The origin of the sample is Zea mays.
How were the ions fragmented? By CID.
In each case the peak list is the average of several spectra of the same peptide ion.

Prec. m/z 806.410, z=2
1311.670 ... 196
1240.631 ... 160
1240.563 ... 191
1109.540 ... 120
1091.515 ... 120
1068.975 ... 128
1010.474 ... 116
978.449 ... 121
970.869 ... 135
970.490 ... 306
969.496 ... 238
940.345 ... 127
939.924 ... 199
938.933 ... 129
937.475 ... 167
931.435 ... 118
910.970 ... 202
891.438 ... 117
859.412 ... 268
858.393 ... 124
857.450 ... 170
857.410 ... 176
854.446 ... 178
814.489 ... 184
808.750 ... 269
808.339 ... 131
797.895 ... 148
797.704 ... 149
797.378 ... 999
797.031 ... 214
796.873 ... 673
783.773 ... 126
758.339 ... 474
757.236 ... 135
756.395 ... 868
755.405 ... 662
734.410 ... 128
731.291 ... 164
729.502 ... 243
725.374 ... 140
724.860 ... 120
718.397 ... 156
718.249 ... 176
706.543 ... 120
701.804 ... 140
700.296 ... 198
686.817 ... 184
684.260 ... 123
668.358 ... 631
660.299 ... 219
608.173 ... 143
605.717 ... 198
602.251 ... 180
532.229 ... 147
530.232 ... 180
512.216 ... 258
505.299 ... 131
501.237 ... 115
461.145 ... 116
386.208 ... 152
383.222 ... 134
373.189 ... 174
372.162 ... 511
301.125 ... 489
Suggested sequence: YHASAIDVPGPEVTR
Reliability: almost certain
PTMs: none; Chemical formula: C71H110N20O23; Theoretical neutral mass: 1610.8053 Da; Intensity explained: 34%; Backbone bonds with an ion: 7 of 14; Order not fixed by the main ion series: S4-A5, P9-R15
Interpreted peaks:
301.125 b2
372.162 b3
512.216 b5-H2O
530.232 b5
724.860 y14(2+)
725.374 y14(2+) isotope
755.405 y7
758.339 b7
797.378 p-H2O(2+)
797.895 p-NH3(2+)
854.446 y8
857.410 b8
969.496 y9
1240.631 y12
1311.670 y13